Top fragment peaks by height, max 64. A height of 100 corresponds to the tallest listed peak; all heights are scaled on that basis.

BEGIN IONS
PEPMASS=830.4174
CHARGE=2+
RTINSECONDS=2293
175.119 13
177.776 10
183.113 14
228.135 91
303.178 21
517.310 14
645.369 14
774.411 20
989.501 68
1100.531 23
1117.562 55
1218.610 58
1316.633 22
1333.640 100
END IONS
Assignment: GAVVDTQNTEQTLQR
Posterior probability: 0.99
Mods: none
Elemental formula: C67H114N22O27
Error: -1.3 ppm
Intensity explained: 91%
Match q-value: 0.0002
Peak assignments: 175.119 y(1), 228.135 b(3), 303.178 y(2), 517.310 y(4), 645.369 y(5), 774.411 y(6), 989.501 y(8), 1100.531 y(9)-NH3, 1117.562 y(9), 1218.610 y(10), 1333.640 y(11)

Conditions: Species: Mus musculus. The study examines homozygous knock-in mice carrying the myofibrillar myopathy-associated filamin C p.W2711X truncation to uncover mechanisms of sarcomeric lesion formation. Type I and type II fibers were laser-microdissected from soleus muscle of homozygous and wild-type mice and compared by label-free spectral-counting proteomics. The sample: material: soleus muscle fiber sarcoplasm, laser-microdissected; extract: tryptic digest. Proteolysis: trypsin. Instrument: Q Exactive.